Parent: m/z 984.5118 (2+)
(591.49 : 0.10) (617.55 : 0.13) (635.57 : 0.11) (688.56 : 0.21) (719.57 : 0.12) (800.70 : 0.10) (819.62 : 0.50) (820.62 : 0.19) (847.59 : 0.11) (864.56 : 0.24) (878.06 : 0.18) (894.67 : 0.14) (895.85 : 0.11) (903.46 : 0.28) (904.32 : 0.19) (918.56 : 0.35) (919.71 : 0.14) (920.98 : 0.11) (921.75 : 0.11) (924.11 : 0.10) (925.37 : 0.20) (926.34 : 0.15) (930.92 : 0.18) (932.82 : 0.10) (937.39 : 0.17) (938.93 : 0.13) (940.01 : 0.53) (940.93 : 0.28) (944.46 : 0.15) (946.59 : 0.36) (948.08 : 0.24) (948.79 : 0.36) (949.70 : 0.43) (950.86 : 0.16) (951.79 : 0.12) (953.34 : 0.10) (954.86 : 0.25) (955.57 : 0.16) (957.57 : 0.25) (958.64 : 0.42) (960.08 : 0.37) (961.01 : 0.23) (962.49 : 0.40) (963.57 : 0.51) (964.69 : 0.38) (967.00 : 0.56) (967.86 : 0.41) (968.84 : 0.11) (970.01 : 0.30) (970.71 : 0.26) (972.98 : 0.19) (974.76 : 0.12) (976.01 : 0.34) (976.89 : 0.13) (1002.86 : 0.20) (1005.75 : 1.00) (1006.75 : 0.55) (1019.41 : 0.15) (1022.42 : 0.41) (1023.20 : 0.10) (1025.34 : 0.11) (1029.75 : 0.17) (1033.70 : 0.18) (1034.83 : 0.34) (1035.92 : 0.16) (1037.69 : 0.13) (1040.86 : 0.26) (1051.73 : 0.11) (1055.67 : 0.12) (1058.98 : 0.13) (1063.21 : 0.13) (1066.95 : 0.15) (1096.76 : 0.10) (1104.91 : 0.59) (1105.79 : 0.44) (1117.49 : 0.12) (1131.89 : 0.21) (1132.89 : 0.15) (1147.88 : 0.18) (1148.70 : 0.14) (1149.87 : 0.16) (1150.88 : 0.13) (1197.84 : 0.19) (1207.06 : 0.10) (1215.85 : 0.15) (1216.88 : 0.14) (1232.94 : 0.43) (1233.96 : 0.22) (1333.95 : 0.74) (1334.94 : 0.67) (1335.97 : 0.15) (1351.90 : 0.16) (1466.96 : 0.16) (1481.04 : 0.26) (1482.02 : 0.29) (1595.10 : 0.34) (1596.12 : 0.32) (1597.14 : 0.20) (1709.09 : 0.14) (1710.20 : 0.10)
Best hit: YPLNFTQVSVMADEILK
Probability correct: 99%
Could also be: -
PTMs: none | Chemical formula: C90H142N20O27S | Theoretical neutral mass: 1967.0074 Da | Mass error: +0.8 ppm | Cleavages seen: 13 of 16 | Observed mass: 1967.009 Da
Fragment assignments: y9 (1005.75) | y12 (1333.95) | y12 isotope (1334.94) | y10 (1104.91) | y9 isotope (1006.75) | b8 (963.57) | y7 (819.62) | y10 isotope (1105.79) | y11 (1232.94) | b8 isotope (964.69) | y8 (918.56) | y14 (1595.10) | y14 isotope (1596.12) | y13 isotope (1482.02) | y16^2 (903.46) | y13 (1481.04) | b7 (864.56) | y11 isotope (1233.96) | b10-H2O (1131.89) | y6 (688.56) | y7 isotope (820.62) | b9-NH3 (1033.70) | b13 (1466.96) | b12 (1351.90) | b10 (1149.87) | b10-H2O isotope (1132.89) | b15 (1709.09) | y8 isotope (919.71) | y5 or b5-H2O (617.55) | b10 isotope (1150.88) | b6-NH3 (719.57) | b7-NH3 (847.59) | b5 (635.57) | b15 isotope (1710.20)

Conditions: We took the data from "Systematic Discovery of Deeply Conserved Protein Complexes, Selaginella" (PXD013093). Taxonomy: Selaginella moellendorffii. The sample: run type: fraction series; material: green tissue; extract: native protein extract, size exclusion chromatography; fraction: SEC fraction 04. Enzymatic digestion was performed using trypsin. MS/MS acquired on Orbitrap Fusion Lumos. Fragment m/z values are accurate only to about 0.5.